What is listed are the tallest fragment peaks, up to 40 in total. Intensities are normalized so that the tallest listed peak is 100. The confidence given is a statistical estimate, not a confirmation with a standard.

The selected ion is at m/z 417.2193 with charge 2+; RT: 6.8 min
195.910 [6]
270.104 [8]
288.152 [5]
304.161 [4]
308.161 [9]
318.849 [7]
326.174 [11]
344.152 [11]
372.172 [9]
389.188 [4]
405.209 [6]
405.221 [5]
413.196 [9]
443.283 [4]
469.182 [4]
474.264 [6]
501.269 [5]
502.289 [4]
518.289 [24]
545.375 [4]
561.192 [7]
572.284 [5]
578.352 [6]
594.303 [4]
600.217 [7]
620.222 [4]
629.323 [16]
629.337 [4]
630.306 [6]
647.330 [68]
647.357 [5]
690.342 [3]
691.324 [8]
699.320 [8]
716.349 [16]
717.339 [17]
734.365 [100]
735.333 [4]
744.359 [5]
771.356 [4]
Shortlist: {"VSELTER": "confident, 99%"}
Chemical formula: C34H60N10O14
Mass error: -6.0 ppm
Bonds covered: 5 of 6
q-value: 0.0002
Species: Bos taurus
Measured neutral mass: 832.424 Da
Residues whose order the peaks leave open: E6-R7
Fragment matches:
304.16 → y2
405.21 → y3
518.29 → y4
647.33 → y5
734.37 → y6
501.27 → y4-NH3
629.32 → y5-H2O
630.31 → y5-NH3
716.35 → y6-H2O
717.34 → y6-NH3
288.15 → a3

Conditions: Sample organism: Bos taurus. The study compares the proteome of bovine embryos developed in vivo (recovered from superovulated, inseminated donors) with embryos produced in vitro, to assess the maternal contribution to early development. Pools of 4 grade-1 embryos at five stages (4-6 cell, 8-12 cell, morula, compact morula, blastocyst) were analysed by label-free quantitative nanoLC-MS/MS, with 3-4 pools per origin and stage. Recorded for this sample: material: pool of 4 embryos; time: 8-12 cell stage. For digestion, trypsin was used. Instrument for these spectra: timsTOF.